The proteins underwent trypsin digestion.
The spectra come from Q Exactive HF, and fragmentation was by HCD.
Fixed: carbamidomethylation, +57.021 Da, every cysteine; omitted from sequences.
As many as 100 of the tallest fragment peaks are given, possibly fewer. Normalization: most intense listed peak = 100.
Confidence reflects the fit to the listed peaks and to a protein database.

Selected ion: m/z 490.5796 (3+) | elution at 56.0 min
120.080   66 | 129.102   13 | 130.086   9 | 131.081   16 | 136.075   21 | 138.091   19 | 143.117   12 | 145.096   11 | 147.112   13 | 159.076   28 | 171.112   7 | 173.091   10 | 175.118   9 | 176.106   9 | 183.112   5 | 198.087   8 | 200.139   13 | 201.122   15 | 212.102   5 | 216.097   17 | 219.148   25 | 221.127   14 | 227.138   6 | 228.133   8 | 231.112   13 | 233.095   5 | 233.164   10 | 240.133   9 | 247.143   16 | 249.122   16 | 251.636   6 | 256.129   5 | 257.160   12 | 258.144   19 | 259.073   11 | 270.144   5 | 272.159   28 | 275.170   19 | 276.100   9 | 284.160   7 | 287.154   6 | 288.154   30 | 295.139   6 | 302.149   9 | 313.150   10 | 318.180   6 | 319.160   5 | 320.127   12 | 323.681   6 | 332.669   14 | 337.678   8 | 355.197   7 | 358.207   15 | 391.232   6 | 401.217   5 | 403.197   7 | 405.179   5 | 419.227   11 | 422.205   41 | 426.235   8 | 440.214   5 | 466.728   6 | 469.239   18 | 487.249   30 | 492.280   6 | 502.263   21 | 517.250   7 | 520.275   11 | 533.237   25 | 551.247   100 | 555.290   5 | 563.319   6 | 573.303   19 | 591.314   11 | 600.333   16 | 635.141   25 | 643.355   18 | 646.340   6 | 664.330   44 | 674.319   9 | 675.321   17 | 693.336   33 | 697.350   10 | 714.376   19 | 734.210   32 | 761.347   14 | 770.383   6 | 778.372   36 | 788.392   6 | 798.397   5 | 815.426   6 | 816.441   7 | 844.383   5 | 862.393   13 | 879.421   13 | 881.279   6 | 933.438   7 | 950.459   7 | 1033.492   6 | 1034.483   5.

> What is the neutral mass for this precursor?
Using (m/z − 1.00728) × 3, the mass is 1468.717 Da.

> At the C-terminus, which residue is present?
K = lysine.

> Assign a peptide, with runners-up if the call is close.
* TGIFTATNIEM(ox)QK - confident

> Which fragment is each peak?
* 551.247 = y4
* 120.080 = Imm-F
* 664.330 = y5
* 422.205 = y3
* 778.372 = y6
* 487.249 = y4-CH4SO
* 272.159 = b3
* 159.076 = b2
* 533.237 = y4-H2O
* 502.263 = b5-H2O
* 138.091 = y2^2
* 275.170 = y2
* 258.144 = y2-NH3
* 573.303 = b6-H2O
* 714.376 = y6-CH4SO
* 216.097 = int(TN)
* 131.081 = a2
* 600.333 = y5-CH4SO
* 249.122 = int(FT)
* 358.207 = y3-CH4SO
* 761.347 = y6-NH3
* 332.669 = y5^2
* 221.127 = int(FT-CO)
* 231.112 = int(FT-H2O)
* 147.112 = y1
* 862.393 = y7-NH3
* 129.102 = y1-H2O
* 200.139 = int(NI-CO)
* 879.421 = y7
* 143.117 = int(GI-CO)
* 257.160 = y2-H2O
* 145.096 = int(TA-CO)
* 591.314 = b6
* 520.275 = b5
* 419.227 = b4
* 173.091 = int(TA)
* 276.100 = int(M(ox)Q)
* 130.086 = y1-NH3
* 198.087 = int(TN-H2O)
* 228.133 = int(NI)
* 171.112 = int(GI)
* 950.459 = y8
* 933.438 = y8-NH3
* 517.250 = y9-H2O^2
* 466.728 = y8-H2O^2
* 788.392 = b8-H2O
* 492.280 = a5
* 563.319 = a6
* 391.232 = a4
* 1033.492 = y9-H2O
* 318.180 = int(GIF)
* 815.426 = y7-CH4SO
* 1034.483 = y9-NH3
* 440.214 = y7^2
* 401.217 = b4-H2O
* 405.179 = y3-NH3

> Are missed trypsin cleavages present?
Count: 0.

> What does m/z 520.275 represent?
m/z 520.275 is due to b5, that is, the first 5 residues (TGIFT), charge 1+.

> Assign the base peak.
The ion observed at m/z 551.247 is y4. It represents the last 4 residues (EMQK), charge 1+.